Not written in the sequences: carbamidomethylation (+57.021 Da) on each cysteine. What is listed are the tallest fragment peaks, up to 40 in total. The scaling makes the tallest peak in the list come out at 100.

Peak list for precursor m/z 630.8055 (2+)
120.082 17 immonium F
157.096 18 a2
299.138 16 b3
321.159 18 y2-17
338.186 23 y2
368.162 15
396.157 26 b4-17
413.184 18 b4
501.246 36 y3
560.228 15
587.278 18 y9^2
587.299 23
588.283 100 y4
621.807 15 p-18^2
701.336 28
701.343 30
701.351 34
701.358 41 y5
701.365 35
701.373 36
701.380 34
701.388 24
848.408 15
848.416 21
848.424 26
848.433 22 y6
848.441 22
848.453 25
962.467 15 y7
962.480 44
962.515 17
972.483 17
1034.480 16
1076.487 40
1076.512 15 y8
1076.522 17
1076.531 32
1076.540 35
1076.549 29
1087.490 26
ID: SPNNFLSYYR
Chance of being right: 0.99
Other candidates: none close
PTMs: none
Monoisotopic mass: 1259.5935 Da
Precursor mass error: +2.3 ppm
Intensity explained: 38%
Cleavages seen: 8 of 9
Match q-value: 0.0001
Measured neutral mass: 1259.596 Da
Stretches of unproven order: Y9-R10

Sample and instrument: The sample was sourced from Homo sapiens. Protease used: trypsin. Analysis was carried out on TripleTOF 5600.